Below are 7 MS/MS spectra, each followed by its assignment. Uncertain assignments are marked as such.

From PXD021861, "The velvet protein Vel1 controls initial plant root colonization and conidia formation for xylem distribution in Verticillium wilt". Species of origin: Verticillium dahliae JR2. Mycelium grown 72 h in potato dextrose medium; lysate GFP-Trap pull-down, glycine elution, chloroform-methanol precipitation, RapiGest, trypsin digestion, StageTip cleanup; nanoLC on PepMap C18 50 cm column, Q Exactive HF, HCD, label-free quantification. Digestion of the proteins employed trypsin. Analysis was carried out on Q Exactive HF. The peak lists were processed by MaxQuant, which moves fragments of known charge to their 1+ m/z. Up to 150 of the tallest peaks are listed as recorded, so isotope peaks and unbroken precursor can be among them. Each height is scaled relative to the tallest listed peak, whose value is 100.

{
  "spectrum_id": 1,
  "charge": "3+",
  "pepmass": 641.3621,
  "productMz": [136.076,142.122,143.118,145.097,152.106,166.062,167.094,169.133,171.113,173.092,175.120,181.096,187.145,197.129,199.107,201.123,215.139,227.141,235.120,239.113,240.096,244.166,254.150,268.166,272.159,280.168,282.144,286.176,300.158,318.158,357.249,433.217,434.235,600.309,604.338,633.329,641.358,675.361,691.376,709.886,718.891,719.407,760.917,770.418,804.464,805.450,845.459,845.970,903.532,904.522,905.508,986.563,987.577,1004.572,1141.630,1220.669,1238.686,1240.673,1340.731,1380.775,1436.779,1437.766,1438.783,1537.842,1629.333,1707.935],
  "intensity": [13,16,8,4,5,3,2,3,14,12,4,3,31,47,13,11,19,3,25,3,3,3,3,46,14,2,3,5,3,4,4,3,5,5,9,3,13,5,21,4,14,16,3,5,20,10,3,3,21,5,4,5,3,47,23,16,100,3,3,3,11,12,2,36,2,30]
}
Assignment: LTAVTPTPHTVLSGLGTTR, probability 99%
Modifications: none
Backbone bonds with an ion: 13 of 18
Ions assigned: y1 = 175.12 | y4 = 434.24 | y6 = 604.34 | y7 = 691.38 | y8 = 804.46 | y9 = 903.53 | y10 = 1004.57 | y11 = 1141.63 | y12 = 1238.69 | y14 = 1436.78 | y14(2+) = 718.89 | y15 = 1537.84 | y17 = 1707.94 | b2 = 215.14 | b3 = 286.18 | y10-18 = 986.56 | y12-18 = 1220.67 | y14-18(2+) = 709.89 | y15-17(2+) = 760.92 | y17-18(2+) = 845.46 | b2-18 = 197.13 | b3-18 = 268.17 | a2 = 187.15 | precursor(3+) = 641.36 | AV-28 internal = 143.12 | TA-28 internal = 145.10 | AV internal = 171.11 | TA internal = 173.09 | TP-18 internal = 181.10 | TP internal = 199.11 | VT internal = 201.12 | PH internal = 235.12 | HT internal = 239.11 | TAV-18 internal = 254.15 | TAV internal = 272.16 | TPT-18 internal = 282.14 | TPT internal = 300.16 | PTPH internal = 433.22

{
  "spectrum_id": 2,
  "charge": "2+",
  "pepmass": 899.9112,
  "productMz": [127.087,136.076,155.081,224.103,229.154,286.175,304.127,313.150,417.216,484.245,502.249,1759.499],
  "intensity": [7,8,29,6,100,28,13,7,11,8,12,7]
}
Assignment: YASLVSDASSGC(+57.02)VTDGPI, probability 60% / none of these, probability 40%
Ions assigned: y2 = 229.15 | y3 = 286.18 | y5 = 502.25 | y5-18 = 484.25 | b3-18 = 304.13 | b4-18 = 417.22 | GP-28 internal = 127.09 | GP internal = 155.08 | Y immonium = 136.08

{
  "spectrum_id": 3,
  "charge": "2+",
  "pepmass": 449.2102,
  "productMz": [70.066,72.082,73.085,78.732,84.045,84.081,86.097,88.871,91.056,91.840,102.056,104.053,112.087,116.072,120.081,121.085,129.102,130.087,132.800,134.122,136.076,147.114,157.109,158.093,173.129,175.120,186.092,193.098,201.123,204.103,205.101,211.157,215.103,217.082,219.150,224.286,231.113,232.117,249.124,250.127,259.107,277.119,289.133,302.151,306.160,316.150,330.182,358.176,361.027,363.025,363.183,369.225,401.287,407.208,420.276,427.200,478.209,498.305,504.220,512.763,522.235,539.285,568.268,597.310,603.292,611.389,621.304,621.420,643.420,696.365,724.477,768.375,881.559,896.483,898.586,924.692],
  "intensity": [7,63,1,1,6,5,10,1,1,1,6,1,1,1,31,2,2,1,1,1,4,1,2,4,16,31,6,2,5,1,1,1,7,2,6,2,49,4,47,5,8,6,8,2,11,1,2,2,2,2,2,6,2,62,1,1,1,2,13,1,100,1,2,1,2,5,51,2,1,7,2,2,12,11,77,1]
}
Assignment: EFVDTMR, probability 99%
Modifications: none
Backbone bonds with an ion: 6 of 6
Taxon: Verticillium dahliae
Ions assigned: y1 = 175.12 | y2 = 306.16 | y3 = 407.21 | y4 = 522.24 | y5 = 621.30 | y6 = 768.38 | b2 = 277.12 | y1-18 = 157.11 | y1-17 = 158.09 | y2-17 = 289.13 | y4-18 = 504.22 | y5-18 = 603.29 | y5-18(2+) = 302.15 | b2-18 = 259.11 | b3-18 = 358.18 | a1 = 102.06 | a2 = 249.12 | VD internal = 215.10 | DT internal = 217.08 | VDT internal = 316.15 | V immonium = 72.08 | E-18 immonium = 84.05 | M immonium = 104.05 | R-17 immonium = 112.09 | F immonium = 120.08 | V immonium+i = 73.09 | F immonium+i = 121.09 | a2+i = 250.13

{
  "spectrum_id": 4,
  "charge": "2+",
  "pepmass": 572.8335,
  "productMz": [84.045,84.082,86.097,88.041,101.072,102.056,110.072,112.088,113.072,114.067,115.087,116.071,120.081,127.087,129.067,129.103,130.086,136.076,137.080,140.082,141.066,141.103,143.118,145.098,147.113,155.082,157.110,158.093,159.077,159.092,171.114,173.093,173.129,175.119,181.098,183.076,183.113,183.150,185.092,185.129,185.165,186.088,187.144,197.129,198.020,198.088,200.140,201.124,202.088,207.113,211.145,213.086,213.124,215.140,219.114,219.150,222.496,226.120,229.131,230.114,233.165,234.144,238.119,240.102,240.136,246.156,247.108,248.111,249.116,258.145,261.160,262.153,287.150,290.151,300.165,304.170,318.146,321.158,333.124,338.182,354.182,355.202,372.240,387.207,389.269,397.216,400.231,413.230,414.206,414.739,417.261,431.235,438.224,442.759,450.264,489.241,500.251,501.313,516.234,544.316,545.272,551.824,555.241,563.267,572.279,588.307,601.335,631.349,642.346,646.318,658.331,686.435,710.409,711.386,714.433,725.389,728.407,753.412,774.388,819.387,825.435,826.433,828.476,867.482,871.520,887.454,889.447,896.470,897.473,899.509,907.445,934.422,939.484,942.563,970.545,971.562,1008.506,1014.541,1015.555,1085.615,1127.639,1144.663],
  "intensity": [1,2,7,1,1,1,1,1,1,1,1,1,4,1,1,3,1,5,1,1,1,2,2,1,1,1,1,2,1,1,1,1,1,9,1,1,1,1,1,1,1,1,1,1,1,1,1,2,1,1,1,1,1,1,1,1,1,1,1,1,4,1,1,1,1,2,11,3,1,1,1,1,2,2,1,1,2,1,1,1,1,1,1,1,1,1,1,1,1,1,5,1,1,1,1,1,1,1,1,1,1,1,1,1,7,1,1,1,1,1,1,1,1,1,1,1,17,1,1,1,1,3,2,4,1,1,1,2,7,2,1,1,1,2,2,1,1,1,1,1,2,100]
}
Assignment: LFRPSLNAAR, probability 99%
Modifications: none
Backbone bonds with an ion: 8 of 9
Ions assigned: y1 = 175.12 | y2 = 246.16 | y4 = 431.24 | y5 = 544.32 | y6 = 631.35 | y7 = 728.41 | y8(2+) = 442.76 | b2 = 261.16 | b3 = 417.26 | b6 = 714.43 | b7 = 828.48 | b7(2+) = 414.74 | b8 = 899.51 | b8(2+) = 450.26 | b9 = 970.55 | y1-18 = 157.11 | y1-17 = 158.09 | y2-17 = 229.13 | y3-17 = 300.17 | y4-17 = 414.21 | y7-17 = 711.39 | y8-17 = 867.48 | y9-17 = 1014.54 | b3-17 = 400.23 | a2 = 233.17 | a3 = 389.27 | a6 = 686.44 | a8 = 871.52 | precursor = 1144.66 | L/I immonium = 86.10 | R-17 immonium = 112.09 | F immonium = 120.08

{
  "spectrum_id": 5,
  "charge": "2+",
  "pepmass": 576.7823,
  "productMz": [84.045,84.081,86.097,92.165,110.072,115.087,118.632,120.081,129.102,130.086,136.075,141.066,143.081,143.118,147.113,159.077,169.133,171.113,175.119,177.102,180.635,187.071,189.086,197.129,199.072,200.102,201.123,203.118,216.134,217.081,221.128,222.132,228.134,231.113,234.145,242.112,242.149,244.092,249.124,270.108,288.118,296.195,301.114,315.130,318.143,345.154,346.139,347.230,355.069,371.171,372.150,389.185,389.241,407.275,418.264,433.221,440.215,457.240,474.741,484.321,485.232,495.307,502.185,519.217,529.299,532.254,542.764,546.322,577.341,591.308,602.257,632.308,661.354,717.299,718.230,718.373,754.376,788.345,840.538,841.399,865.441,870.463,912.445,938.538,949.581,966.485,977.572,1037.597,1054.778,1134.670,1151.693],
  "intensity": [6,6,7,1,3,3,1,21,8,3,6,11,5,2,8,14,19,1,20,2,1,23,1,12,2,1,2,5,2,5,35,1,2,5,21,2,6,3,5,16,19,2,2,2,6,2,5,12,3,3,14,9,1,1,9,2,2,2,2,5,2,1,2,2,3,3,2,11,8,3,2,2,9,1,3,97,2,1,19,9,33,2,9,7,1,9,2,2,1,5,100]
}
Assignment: ADTFGDQALSK, probability 99%
Modifications: none
Backbone bonds with an ion: 9 of 10
Taxon: Verticillium dahliae
Ions assigned: y1 = 147.11 | y2 = 234.15 | y3 = 347.23 | y4 = 418.26 | y5 = 546.32 | y6 = 661.35 | y7 = 718.37 | y8 = 865.44 | y8(2+) = 433.22 | y9 = 966.49 | b2 = 187.07 | b3 = 288.12 | y1-18 = 129.10 | y1-17 = 130.09 | y2-18 = 216.13 | y5-17 = 529.30 | y9-18(2+) = 474.74 | y10-18(2+) = 532.25 | b3-18 = 270.11 | a2 = 159.08 | DT-28 internal = 189.09 | DT-18 internal = 199.07 | QA internal = 200.10 | LS internal = 201.12 | DT internal = 217.08 | TF-28 internal = 221.13 | TF-18 internal = 231.11 | DQ internal = 244.09 | TF internal = 249.12 | GDQ internal = 301.11 | DQA internal = 315.13 | GDQA internal = 372.15 | Q-17 immonium = 84.05 | K-17 immonium = 84.08 | L/I immonium = 86.10 | F immonium = 120.08 | TF-28 internal+i = 222.13

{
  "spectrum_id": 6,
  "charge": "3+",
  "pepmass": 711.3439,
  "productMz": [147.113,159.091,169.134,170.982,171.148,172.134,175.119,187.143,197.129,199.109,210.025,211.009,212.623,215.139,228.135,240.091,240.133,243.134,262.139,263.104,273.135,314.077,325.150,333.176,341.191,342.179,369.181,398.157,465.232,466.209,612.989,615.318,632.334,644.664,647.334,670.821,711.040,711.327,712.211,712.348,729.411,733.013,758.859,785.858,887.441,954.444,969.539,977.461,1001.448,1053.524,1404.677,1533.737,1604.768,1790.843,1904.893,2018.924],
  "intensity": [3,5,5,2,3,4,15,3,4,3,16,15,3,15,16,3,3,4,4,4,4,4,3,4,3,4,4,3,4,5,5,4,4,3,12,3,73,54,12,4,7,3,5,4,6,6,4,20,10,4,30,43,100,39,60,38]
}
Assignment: INNWAEMNEIERENTLR, probability 99%
Modifications: none
Backbone bonds with an ion: 8 of 16
Ions assigned: y1 = 175.12 | y5 = 632.33 | y11 = 1404.68 | y12 = 1533.74 | y13 = 1604.77 | y14 = 1790.84 | y15 = 1904.89 | y16 = 2018.92 | b2 = 228.14 | b3 = 342.18 | y5-17 = 615.32 | y12-17(2+) = 758.86 | y16-17(2+) = 1001.45 | b3-17 = 325.15 | TL-28 internal = 187.14 | TL-18 internal = 197.13 | TL internal = 215.14 | EI internal = 243.13 | W immonium = 159.09

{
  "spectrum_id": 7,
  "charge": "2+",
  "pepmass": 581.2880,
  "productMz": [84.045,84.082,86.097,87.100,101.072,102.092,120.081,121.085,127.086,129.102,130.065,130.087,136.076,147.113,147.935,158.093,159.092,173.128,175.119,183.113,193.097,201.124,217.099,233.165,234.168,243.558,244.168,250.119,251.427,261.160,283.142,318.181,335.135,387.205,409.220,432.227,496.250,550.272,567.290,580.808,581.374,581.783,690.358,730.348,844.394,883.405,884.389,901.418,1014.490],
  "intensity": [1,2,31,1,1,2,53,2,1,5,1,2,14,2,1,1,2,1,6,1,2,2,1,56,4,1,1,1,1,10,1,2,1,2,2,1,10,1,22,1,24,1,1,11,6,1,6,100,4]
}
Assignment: FIGNYASSFR, probability 99%
Modifications: none
Backbone bonds with an ion: 8 of 9
Taxon: Verticillium dahliae
Ions assigned: y1 = 175.12 | y3 = 409.22 | y4 = 496.25 | y5 = 567.29 | y6 = 730.35 | y7 = 844.39 | y8 = 901.42 | y9 = 1014.49 | b2 = 261.16 | b3 = 318.18 | b4 = 432.23 | y1-17 = 158.09 | y8-18 = 883.41 | y8-17 = 884.39 | a2 = 233.17 | GNY internal = 335.14 | L/I immonium = 86.10 | F immonium = 120.08 | Y immonium = 136.08 | L/I immonium+i = 87.10 | F immonium+i = 121.09 | a2+i = 234.17